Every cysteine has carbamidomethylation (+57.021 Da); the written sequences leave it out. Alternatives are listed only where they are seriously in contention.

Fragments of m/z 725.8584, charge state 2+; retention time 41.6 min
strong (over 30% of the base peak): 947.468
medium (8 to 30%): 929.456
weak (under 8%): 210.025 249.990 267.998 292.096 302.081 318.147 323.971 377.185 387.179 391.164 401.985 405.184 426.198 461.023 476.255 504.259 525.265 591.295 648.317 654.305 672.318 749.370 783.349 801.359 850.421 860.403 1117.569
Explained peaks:
ion	m/z
y4	504.259
y5	591.295
y6	648.317
y7	749.370
y8	850.421
y11	1117.569
b4	391.164
b9	860.403
b10	947.468
b10-H2O	929.456
SM[Oxidation]G internal	292.096
M[Oxidation]GL internal	318.147
Assignment: VSM[Oxidation]GLPTTGSVEEK
Estimated confidence: firm, 99%
Molecular formula: C60H103N15O24S | Monoisotopic mass: 1449.7021 Da | Precursor mass error: +0.1 ppm | Intensity explained: 73% | Cleavages seen: 7 of 13

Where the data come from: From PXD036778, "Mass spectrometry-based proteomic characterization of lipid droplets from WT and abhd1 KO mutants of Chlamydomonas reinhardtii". Sample origin: Chlamydomonas reinhardtii. Sample details: material: isolated lipid droplets; treatment: nitrogen starvation; genotype: abhd1-2 knockout. Digested with trypsin. These spectra were measured on Q Exactive HF.